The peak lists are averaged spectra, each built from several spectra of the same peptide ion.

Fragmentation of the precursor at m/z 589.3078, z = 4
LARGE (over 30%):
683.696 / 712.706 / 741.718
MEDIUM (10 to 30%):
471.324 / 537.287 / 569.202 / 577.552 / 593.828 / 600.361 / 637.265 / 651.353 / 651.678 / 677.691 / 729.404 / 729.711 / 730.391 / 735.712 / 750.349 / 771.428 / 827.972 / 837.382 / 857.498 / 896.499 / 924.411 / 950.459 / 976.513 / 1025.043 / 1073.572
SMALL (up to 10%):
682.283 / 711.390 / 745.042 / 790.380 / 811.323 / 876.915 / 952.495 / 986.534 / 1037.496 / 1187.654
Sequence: MSSPC[+57.0215]HIELILSEKEEPVKK, 0.99
Modifications: carbamidomethylation on C5
Elemental formula: C102H172N26O33S2
Monoisotopic mass: 2353.2022 Da
Intensity explained: 72%
Source protein: Large ribosomal subunit protein uL22 (RPL17, O48557)
Position in protein: 141-160
Fragment assignments: 741.718 [y19^3], 683.696 [y17^3], 712.706 [y18^3], 729.404 [y6], 1073.572 [y9], 857.498 [y7], 771.428 [y13^2], 896.499 [y15^2], 827.972 [y14^2], 593.828 [y10^2], 750.349 [int PC[+57.0215]HIEL], 471.324 [y4], 1025.043 [y17^2], 976.513 [y16^2], 651.353 [y16^3], 600.361 [y5], 537.287 [y9^2], 651.678 [y16^3 13C], 637.265 [int PC[+57.0215]HIE], 986.534 [y8], 711.390 [y6-H2O]

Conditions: The sample comes from Zea mays. The data were collected using CID fragmentation.